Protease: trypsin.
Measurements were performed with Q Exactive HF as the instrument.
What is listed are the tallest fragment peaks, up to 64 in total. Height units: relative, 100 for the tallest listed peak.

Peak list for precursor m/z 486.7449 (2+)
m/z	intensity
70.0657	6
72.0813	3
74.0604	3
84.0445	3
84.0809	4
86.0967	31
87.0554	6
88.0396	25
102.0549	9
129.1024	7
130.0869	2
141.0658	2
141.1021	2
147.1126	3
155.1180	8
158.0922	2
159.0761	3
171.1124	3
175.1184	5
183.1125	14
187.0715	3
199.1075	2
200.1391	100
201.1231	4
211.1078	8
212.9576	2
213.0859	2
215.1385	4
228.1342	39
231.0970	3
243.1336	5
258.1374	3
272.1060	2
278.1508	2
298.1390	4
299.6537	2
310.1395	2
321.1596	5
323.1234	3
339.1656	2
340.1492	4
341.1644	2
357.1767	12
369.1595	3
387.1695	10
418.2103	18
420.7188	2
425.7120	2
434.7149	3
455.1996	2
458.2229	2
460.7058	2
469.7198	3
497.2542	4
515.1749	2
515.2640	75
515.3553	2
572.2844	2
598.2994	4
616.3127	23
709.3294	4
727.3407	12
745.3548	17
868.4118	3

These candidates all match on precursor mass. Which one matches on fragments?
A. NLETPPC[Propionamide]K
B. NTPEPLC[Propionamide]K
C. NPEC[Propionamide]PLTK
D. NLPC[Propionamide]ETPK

The answer is A, NLETPPC[Propionamide]K. Matched b and y ions: 10 for A, 2 for B, 1 for C and 3 for D.

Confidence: 99%
Fragment ions:
immonium P	70.0657
immonium T	74.0604
immonium E-H2O	84.0445
immonium K-NH3	84.0809
immonium L/I	86.0967
a1	87.0554
immonium E	102.0549
y1-H2O	129.1024
y1-NH3	130.0869
y1	147.1126
internal TP-CO	171.1124
internal TP	199.1075
a2	200.1391
b2-NH3	211.1078
internal ET-H2O	213.0859
internal LE-CO	215.1385
b2	228.1342
internal ET	231.0970
internal LE	243.1336
y4++	258.1374
internal PC[Propionamide]	272.1060
y5-H2O++	299.6537
y2	321.1596
b3-H2O	339.1656
b3-NH3	340.1492
b3	357.1767
internal PPC[Propionamide]	369.1595
y3	418.2103
y7-H2O++	420.7188
b4	458.2229
y4-H2O	497.2542
y4	515.2640
y5-H2O	598.2994
y5	616.3127
y6-H2O	727.3407
y6	745.3548